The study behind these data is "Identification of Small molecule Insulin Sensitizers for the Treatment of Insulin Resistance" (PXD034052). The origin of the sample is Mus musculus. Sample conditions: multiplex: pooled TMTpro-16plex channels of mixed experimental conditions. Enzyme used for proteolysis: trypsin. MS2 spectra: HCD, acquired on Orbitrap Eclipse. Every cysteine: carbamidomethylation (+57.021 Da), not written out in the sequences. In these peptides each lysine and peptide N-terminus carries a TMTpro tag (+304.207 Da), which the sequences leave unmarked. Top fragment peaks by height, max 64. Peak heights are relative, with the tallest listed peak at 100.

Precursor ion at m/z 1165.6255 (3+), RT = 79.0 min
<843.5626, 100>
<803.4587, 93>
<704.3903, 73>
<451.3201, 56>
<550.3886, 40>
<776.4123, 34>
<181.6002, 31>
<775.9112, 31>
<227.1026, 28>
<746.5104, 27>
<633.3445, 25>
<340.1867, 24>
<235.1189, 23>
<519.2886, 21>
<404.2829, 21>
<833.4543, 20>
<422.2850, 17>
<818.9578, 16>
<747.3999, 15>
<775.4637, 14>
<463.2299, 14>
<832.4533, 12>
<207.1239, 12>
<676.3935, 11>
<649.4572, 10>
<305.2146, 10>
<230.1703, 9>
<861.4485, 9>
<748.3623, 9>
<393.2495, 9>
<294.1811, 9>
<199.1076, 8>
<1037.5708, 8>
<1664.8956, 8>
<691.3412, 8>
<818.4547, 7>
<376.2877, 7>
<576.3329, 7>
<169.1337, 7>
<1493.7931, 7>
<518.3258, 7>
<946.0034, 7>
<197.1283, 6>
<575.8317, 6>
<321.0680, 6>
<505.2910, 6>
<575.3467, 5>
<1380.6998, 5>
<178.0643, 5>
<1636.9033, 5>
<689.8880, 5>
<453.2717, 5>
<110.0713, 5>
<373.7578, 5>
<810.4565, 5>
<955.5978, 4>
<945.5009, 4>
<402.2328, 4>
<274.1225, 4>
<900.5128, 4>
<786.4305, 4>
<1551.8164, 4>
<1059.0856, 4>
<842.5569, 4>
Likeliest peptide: VNGEVPHLDLDGLPEIICCSEPPVVK (99%)
Mods: only the fixed ones; Elemental formula: C142[13C]14H254N34[15N]4O47S2; Theoretical neutral mass: 3493.8446 Da; Matched intensity: 85%; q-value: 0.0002; Source protein: Band 4.1-like protein 2 (Epb41l2, O70318); Location: 832-857; Organism: Mus musculus; Measured neutral mass: 3493.855 Da; Stretches of unproven order: P14-E15, I16-E21
Peak annotations: 110.0713 = imm(H) | 169.1337 = int VP-28 | 197.1283 = int VP | 199.1076 = int PE-28 | 207.1239 = int PH-28 | 227.1026 = int PE | 235.1189 = int PH | 274.1225 = int IC | 294.1811 = int PPV | 305.2146 = cleaved tag | 321.0680 = int CC | 340.1867 = int LPE | 373.7578 = y(4)^2 | 376.2877 = a(1) | 393.2495 = int PPVV | 404.2829 = b(1) | 422.2850 = y(5)^2 | 451.3201 = y(1) | 453.2717 = int LPEI | 463.2299 = int EVPH | 518.3258 = b(2) | 519.2886 = b(7)^2 | 550.3886 = y(2) | 575.3467 = b(3) | 575.8317 = b(8)^2 | 576.3329 = b(8)^2 M+1 | 633.3445 = b(9)^2 | 649.4572 = y(3) | 676.3935 = a(4) | 689.8880 = b(10)^2 | 691.3412 = int PHLDLD | 704.3903 = b(4) | 746.5104 = y(4) | 747.3999 = b(11)^2 | 775.4637 = a(5) | 775.9112 = b(12)^2 | 776.4123 = b(12)^2 M+1 | 786.4305 = b(5)-17 | 803.4587 = b(5) | 832.4533 = b(13)^2 | 843.5626 = y(5) | 900.5128 = b(6) | 945.5009 = b(15)^2 | 946.0034 = b(15)^2 M+1 | 1037.5708 = b(7) | 1493.7931 = b(11)